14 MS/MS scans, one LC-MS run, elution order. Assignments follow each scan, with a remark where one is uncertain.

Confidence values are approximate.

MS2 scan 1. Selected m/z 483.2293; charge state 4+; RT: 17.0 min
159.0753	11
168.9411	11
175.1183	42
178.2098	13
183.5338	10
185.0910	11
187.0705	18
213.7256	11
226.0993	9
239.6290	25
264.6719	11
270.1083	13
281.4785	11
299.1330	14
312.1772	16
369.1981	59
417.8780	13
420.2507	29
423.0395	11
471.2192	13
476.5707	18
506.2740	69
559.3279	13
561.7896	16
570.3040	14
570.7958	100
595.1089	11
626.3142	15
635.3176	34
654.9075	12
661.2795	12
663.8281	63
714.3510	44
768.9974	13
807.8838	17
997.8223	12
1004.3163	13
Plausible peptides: none found

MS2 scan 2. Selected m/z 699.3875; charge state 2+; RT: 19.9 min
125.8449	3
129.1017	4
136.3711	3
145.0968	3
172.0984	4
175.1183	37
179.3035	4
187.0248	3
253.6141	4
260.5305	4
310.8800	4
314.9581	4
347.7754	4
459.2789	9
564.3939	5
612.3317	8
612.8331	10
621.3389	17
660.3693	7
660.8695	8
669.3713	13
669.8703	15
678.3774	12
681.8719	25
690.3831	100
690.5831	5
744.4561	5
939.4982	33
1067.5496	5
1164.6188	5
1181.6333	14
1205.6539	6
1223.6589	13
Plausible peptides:
#1 RLQGQGIADQRR: tentative, 40%
#2 anything else: tentative, 60%
Assignments:
175.1183  y1
459.2789  y3
612.3317  b11^2
612.8331  b11^2 isotope
621.3389  y11^2
690.3831  precursor-H2O^2
939.4982  b9
1067.5496  b10
1205.6539  b11-H2O
1223.6589  b11

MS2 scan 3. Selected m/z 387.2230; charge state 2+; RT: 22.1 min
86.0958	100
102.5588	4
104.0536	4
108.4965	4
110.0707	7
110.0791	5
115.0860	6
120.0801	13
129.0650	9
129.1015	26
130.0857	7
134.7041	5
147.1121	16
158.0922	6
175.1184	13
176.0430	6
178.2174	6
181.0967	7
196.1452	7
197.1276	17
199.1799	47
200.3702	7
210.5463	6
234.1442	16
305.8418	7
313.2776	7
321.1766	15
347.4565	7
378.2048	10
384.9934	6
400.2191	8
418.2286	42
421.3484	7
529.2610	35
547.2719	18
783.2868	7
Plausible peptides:
#1 LIEPSSK: fairly confident, 95%
Modifications: none
Chemical formula: C34H60N8O12
Intensity explained: 65%
Bonds covered: 5 of 6
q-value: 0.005
Assignments:
86.0958  Imm-L/I
129.1015  y1-H2O
130.0857  y1-NH3
147.1121  y1
199.1799  a2
234.1442  y2
321.1766  y3
400.2191  y4-H2O
418.2286  y4
529.2610  y5-H2O
547.2719  y5

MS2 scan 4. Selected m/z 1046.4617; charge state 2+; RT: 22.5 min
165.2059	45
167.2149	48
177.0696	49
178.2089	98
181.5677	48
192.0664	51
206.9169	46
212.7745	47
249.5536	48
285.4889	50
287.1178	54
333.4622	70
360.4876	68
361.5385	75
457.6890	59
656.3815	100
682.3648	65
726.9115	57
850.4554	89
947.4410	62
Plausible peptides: no peptide assigned

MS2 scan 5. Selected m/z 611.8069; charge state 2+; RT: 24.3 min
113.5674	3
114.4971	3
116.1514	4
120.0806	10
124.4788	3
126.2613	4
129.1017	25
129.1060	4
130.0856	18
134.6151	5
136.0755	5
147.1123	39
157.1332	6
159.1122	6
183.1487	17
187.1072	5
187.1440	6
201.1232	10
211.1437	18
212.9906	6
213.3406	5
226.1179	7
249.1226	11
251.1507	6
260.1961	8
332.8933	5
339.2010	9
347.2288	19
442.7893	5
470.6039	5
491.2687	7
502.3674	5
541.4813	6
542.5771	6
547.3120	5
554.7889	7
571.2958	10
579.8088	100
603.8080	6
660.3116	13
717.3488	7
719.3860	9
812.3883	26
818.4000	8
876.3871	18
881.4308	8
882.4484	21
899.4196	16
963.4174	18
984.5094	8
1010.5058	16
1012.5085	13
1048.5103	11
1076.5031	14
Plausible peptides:
#1 RM(ox)NEITDSLK: leaning, 70%
#2 anything else: doubtful, 30%
Assignments:
129.1017  y1-H2O
130.0856  y1-NH3
147.1123  y1
260.1961  y2
347.2288  y3
579.8088  precursor-CH4SO^2
660.3116  b5
812.3883  b7-CH4SO
876.3871  b7
899.4196  b8-CH4SO
963.4174  b8
1012.5085  b9-CH4SO
1048.5103  a9
1076.5031  b9

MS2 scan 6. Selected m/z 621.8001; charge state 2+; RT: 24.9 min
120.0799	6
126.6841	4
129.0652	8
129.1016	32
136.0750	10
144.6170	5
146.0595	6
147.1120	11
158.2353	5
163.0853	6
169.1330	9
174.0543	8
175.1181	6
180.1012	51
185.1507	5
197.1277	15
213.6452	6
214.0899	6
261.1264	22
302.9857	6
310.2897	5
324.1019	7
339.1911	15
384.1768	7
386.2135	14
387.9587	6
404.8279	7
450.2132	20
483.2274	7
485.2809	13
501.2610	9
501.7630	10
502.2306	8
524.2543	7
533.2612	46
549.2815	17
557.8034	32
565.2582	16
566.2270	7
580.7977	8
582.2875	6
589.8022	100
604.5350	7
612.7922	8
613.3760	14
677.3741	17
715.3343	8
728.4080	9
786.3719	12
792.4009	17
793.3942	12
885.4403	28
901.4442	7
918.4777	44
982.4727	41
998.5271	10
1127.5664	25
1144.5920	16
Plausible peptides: not identified

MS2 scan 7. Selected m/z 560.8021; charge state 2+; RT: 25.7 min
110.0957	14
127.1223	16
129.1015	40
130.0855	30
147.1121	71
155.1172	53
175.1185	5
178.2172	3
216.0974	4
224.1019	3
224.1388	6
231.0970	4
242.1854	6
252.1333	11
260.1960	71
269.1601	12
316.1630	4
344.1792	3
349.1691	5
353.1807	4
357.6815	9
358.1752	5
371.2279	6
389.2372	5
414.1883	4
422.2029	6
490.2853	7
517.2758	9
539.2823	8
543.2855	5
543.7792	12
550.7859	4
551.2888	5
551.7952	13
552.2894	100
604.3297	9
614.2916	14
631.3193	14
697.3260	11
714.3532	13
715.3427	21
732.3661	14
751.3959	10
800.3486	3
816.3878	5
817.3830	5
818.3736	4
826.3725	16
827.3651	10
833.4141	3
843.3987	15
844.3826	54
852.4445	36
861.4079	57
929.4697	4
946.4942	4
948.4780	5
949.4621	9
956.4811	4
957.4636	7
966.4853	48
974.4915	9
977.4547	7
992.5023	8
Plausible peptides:
#1 KDNFENILK: tentative, 50%
#2 anything else: tentative, 50%
Assignments:
129.1015  y1-H2O
130.0855  y1-NH3
147.1121  y1
242.1854  y2-H2O
260.1960  y2
358.1752  b3
422.2029  b7-H2O^2
551.7952  precursor-H2O^2
552.2894  precursor-NH3^2
833.4141  a7
843.3987  b7-H2O
844.3826  b7-NH3
861.4079  b7
946.4942  a8
956.4811  b8-H2O
957.4636  b8-NH3
974.4915  b8
992.5023  y8

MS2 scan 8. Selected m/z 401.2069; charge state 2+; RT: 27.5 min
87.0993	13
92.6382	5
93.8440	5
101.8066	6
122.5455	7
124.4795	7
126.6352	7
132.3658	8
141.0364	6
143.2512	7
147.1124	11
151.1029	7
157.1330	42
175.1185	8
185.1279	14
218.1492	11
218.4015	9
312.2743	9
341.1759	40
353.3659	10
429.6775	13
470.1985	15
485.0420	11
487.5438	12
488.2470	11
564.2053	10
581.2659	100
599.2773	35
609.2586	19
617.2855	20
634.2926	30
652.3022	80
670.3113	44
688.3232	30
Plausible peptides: unknown

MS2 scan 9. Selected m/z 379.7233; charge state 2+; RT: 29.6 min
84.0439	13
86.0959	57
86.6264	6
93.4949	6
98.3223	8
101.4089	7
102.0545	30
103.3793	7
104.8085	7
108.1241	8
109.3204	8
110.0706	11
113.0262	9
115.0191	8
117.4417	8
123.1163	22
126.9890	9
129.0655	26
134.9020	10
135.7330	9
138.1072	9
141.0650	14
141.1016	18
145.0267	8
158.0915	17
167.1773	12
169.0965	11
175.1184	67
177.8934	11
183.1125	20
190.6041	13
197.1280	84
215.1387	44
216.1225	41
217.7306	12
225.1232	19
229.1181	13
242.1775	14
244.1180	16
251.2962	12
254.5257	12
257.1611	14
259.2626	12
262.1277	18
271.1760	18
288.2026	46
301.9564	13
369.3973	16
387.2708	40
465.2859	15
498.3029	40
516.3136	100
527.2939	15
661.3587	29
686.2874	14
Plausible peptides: no reliable match

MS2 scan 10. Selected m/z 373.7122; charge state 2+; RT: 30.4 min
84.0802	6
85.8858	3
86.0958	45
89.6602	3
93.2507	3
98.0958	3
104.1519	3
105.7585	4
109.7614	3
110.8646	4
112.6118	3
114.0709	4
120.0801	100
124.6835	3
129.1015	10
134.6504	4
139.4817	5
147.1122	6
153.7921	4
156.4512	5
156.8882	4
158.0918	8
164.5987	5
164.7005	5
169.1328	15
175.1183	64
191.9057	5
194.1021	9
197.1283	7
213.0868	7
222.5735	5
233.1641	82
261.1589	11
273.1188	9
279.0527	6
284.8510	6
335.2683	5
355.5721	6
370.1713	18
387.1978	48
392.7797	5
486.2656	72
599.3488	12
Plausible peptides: no confident match

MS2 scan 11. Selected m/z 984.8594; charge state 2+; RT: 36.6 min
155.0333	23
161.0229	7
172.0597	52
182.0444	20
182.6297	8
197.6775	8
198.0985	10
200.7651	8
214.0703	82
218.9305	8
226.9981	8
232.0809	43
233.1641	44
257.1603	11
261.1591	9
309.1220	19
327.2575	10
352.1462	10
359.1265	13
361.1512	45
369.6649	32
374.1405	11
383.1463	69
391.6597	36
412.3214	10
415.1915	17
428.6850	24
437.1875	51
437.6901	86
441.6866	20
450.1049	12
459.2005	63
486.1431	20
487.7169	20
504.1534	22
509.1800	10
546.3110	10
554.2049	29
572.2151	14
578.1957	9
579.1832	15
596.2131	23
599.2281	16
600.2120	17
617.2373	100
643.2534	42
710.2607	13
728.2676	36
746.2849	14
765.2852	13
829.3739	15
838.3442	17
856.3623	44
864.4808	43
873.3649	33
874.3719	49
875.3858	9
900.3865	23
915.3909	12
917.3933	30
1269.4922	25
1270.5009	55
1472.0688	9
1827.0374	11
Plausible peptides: no reliable match

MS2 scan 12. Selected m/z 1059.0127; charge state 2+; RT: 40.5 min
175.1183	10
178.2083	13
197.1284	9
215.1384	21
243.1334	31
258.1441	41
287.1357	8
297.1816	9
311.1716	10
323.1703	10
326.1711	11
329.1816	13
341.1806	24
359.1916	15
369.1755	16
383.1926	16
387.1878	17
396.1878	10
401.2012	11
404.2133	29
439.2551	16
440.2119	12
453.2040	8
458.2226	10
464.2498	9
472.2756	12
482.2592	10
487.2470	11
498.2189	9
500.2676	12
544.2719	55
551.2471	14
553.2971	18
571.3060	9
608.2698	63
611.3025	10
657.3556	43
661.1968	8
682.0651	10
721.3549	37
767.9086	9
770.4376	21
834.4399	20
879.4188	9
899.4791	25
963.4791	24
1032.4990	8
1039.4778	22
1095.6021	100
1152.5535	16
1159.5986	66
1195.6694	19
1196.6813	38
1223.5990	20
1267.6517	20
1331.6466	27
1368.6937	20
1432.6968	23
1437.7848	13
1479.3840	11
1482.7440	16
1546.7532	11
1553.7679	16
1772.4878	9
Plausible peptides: unknown
Part of the spectrum fits: IETGVANTGDPVEIIGM(ox)GAEK (2+, m/z 1059.02): b2 243.1334, b4 401.2012, y4 404.2133, b5 500.2676, y5 551.2471, b6 571.3060, y6 608.2698, y7 721.3549, y8 834.4399, y9 963.4791, y11 1159.5986, y13 1331.6466, y14 1432.6968

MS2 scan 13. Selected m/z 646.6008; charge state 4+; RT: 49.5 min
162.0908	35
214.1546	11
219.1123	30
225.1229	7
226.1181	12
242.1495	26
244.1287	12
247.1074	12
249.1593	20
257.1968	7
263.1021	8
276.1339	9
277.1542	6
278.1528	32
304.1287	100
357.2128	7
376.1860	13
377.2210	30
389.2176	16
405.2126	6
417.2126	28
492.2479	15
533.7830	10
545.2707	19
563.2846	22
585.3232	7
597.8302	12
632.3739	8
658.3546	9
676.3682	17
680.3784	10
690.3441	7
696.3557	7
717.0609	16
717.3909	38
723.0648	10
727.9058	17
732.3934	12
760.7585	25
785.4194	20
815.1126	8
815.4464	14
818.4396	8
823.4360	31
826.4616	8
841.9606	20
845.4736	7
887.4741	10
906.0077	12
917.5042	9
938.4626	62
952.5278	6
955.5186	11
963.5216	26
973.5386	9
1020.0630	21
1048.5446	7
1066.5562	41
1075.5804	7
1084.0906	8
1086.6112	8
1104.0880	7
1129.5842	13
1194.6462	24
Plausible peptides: no peptide assigned

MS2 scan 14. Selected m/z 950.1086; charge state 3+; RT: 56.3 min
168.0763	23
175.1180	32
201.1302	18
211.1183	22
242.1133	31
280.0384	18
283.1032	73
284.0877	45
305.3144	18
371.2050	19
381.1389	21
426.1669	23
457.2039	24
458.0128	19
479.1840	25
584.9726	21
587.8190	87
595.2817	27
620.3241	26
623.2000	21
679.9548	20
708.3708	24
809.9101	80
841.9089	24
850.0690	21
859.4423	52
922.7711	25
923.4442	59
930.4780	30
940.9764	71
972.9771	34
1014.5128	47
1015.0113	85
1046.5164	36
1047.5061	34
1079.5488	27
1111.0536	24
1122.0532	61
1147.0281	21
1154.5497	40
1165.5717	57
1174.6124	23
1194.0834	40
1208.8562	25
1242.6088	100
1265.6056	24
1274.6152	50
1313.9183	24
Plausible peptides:
#1 QGDPGSSQFYVSLEDNLM(ox)RLFGSER: fairly confident, 90%
Modifications: oxidation on M18
Chemical formula: C122H186N34O43S
Intensity explained: 49%
Bonds covered: 7 of 24
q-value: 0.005
Assignments:
168.0763  b2-H2O
175.1180  y1
242.1133  int(PGS)
283.1032  b3-H2O
284.0877  b3-NH3
381.1389  b4-NH3
457.2039  int(PGSSQ)
595.2817  y5
708.3708  y6
809.9101  y14-CH4SO^2
841.9089  y14^2
940.9764  y16-CH4SO^2
972.9771  y16^2
1014.5128  y17-CH4SO^2
1015.0113  y17-CH4SO^2 isotope
1046.5164  y17^2
1242.6088  y22-CH4SO^2
1265.6056  y22-H2O^2
1274.6152  y22^2

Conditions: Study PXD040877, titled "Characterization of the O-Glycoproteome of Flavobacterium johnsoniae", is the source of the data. Sample from Flavobacterium johnsoniae UW101. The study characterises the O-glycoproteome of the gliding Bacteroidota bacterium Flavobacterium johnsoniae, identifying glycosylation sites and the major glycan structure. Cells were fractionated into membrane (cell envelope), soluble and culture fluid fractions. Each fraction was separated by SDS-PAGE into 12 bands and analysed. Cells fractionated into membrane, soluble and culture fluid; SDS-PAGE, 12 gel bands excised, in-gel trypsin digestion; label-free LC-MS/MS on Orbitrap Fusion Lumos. Recorded for this sample: strain: UW101; extract: SDS-PAGE gel bands, trypsin digest. The protein sample was treated with trypsin for digestion. Instrument for these spectra: Orbitrap Fusion Lumos.